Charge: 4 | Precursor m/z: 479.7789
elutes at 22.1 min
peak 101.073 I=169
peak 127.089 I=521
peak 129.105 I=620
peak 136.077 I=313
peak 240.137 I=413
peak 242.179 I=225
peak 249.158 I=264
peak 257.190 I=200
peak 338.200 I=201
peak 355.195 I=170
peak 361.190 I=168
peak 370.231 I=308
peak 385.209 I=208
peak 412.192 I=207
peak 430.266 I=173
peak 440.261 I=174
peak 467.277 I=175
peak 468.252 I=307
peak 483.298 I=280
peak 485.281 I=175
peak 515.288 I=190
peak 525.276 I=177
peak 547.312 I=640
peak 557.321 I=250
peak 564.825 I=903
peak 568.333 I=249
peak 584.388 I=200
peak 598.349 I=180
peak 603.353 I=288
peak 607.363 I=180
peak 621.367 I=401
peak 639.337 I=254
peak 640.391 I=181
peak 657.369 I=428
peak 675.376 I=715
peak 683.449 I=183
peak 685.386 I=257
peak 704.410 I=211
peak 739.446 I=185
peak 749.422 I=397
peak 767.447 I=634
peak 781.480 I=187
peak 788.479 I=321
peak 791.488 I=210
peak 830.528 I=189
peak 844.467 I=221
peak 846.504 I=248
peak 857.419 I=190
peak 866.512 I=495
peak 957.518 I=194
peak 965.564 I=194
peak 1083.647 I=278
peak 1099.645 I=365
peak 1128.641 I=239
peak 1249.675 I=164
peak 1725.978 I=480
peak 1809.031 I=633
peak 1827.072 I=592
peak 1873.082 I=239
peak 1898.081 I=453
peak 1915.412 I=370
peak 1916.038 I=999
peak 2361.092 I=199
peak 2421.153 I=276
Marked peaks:
mz,ion
564.83,b10^2
675.38,y6
547.31,y5
767.45,b7
1809.03,b16-H2O
1827.07,b16
127.09,a2
866.51,b8
1725.98,b15
657.37,y6-H2O
621.37,b11^2
749.42,b7-H2O
136.08,imm Y
483.30,b9^2
685.39,b12^2
1128.64,b10
965.56,b9
739.45,a7
Peptide matches:
1) GPQEKKVVVYLQKLDTA (prob. 99%)
Molecular formula: C87H146N22O26
Calculated monoisotopic mass: 1915.0779 Da
Precursor mass error: +4.5 ppm
Intensity explained: 41%
Cleavages seen: 8 of 16
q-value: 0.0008
Organism: Homo sapiens
Measured neutral mass: 1915.086 Da
Stretches of unproven order: G1-V7, K13-D15

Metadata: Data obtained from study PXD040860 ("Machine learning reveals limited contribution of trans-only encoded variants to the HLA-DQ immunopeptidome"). Sampled organism(s): Homo sapiens. Recorded for this sample: run type: fraction series; strain: IHW09043; material: HLA-homozygous B lymphoblastoid cells; medium: RPMI with 15% fetal bovine serum and sodium pyruvate; extract: HLA-DQ-bound peptides (SPVL3 antibody affinity eluate); fraction: RP-HPLC fraction 22. No protease digestion was performed before the peptides were measured. Instrument for these spectra: TripleTOF 5600.